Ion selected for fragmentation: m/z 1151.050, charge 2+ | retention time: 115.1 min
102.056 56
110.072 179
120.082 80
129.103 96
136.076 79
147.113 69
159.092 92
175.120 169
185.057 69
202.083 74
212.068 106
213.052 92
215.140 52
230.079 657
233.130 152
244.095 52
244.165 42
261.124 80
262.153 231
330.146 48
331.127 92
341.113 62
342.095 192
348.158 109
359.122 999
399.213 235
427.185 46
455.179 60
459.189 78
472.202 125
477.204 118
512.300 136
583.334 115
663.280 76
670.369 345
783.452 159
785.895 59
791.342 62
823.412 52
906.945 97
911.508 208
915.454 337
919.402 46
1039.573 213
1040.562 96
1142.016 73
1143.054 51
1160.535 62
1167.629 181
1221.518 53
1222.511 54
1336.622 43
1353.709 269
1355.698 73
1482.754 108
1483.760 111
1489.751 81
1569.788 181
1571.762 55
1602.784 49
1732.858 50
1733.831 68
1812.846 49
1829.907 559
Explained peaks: 359.122 b3, 230.079 b2, 1829.907 y15, 670.369 y6, 915.454 y15^2, 1353.709 y11, 399.213 y3, 262.153 y2, 1039.573 y9, 911.508 y8, 342.095 b3-NH3, 1569.788 y13, 1167.629 y10, 110.072 imm H, 175.120 y1, 783.452 y7, 233.130 internal-PY-CO, 512.300 y4, 472.202 b4, 477.204 internal-PYSE, 583.334 y5, 1483.760 y12+i, 348.158 internal-PYS, 1482.754 y12, 212.068 b2-H2O, 906.945 y15-NH3^2, 213.052 b2-NH3, 159.092 imm W, 331.127 a3, 261.124 internal-PY, 136.076 imm Y, 663.280 internal-PYSEW, 202.083 a2, 791.342 internal-PYSEWQ, 341.113 b3-H2O, 455.179 b4-NH3, 102.056 imm E, 244.095 internal-NE, 1732.858 y14, 330.146 internal-PYS-H2O
Candidate sequences:
1. DNELPYSEWQQQISALHSR 99%
Modified residues: none; Elemental formula: C100H149N29O34; Share of listed intensity explained: 83%; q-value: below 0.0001; Organism: Candida albicans; Neutral mass: 2300.085 Da; Order not shown by the fragments: D1-N2

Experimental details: The sample is from Candida albicans. Sample details: material: isolated mitochondria; extract: FASP trypsin digest. The proteins had been digested by trypsin. Peptides were fragmented with HCD and the spectra were recorded on LTQ Orbitrap Elite.